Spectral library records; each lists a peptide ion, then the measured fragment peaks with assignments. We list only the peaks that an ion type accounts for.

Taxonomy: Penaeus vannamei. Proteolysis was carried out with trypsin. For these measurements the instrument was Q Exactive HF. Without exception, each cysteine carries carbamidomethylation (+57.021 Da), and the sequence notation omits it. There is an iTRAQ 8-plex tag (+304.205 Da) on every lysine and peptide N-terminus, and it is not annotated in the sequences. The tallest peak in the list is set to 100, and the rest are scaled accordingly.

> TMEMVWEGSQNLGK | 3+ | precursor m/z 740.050
* (102.055, 9.66) [imm. E]
* (104.053, 10.82) [imm. M]
* (159.091, 74.85) [imm. W]
* (406.253, 11.50) [b(1)]
* (451.312, 31.73) [y(1)]
* (508.332, 100.00) [y(2)]
* (537.294, 10.55) [b(2)]
* (621.416, 22.93) [y(3)]
* (666.339, 49.91) [b(3)]
* (735.460, 27.12) [y(4)]
* (769.383, 8.28) [a(4)]
* (797.376, 71.87) [b(4)]
* (846.489, 7.58) [y(5)-NH3]
* (868.452, 10.69) [a(5)]
* (896.445, 92.25) [b(5)]
* (990.544, 7.85) [y(7)-NH3]
* (1007.570, 11.53) [y(7)]
* (1082.526, 22.12) [b(6)]
* (1211.560, 14.09) [b(7)]
Reliability: 99%

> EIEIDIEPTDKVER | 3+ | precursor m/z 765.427
* (102.055, 22.14) [imm. E]
* (175.119, 59.49) [y(1)]
* (201.124, 12.14) [int. ID-CO]
* (215.139, 19.91) [int. IE-CO]
* (229.118, 17.24) [int. ID]
* (243.133, 20.53) [int. IE]
* (340.151, 9.29) [int. EID-H2O]
* (358.161, 13.16) [int. EID]
* (406.259, 9.62) [a(1)]
* (418.265, 46.81) [y(4)++]
* (434.253, 100.00) [b(1)]
* (471.247, 9.05) [int. IEID]
* (547.339, 45.98) [b(2)]
* (574.831, 98.92) [y(7)++]
* (630.348, 9.20) [y(8)-H2O++]
* (639.358, 8.95) [y(8)++]
* (676.379, 70.88) [b(3)]
* (695.894, 35.64) [y(9)++]
* (753.407, 10.90) [y(10)++]
* (759.423, 12.19) [p-H2O+++]
* (789.463, 20.19) [b(4)]
* (835.531, 19.09) [y(4)]
* (904.490, 86.78) [b(5)]
* (1017.583, 14.89) [b(6)]
* (1146.617, 18.03) [b(7)]
* (1148.653, 66.15) [y(7)]
* (1277.701, 16.61) [y(8)]
* (1505.807, 9.40) [y(10)]
Reliability: 99%

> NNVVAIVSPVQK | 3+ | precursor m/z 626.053
* (157.096, 13.10) [int. SP-CO]
* (169.133, 35.18) [int. PV-CO]
* (185.092, 13.22) [int. SP]
* (187.107, 10.70) [int. VS]
* (197.128, 17.22) [int. PV]
* (325.187, 7.92) [int. PVQ]
* (388.247, 21.62) [y(4)++]
* (419.251, 8.00) [b(1)]
* (431.766, 10.11) [y(5)++]
* (451.314, 82.67) [y(1)]
* (533.296, 43.04) [b(2)]
* (561.360, 9.01) [y(2)-H2O]
* (562.347, 28.56) [y(2)-NH3]
* (579.374, 34.89) [y(2)]
* (604.367, 10.86) [a(3)]
* (632.364, 60.35) [b(3)]
* (678.444, 17.75) [y(3)]
* (731.432, 49.29) [b(4)]
* (775.495, 48.68) [y(4)]
* (802.468, 100.00) [b(5)]
* (862.525, 32.89) [y(5)]
* (915.555, 45.26) [b(6)]
* (961.594, 10.18) [y(6)]
* (1014.619, 6.60) [b(7)]
Reliability: 99%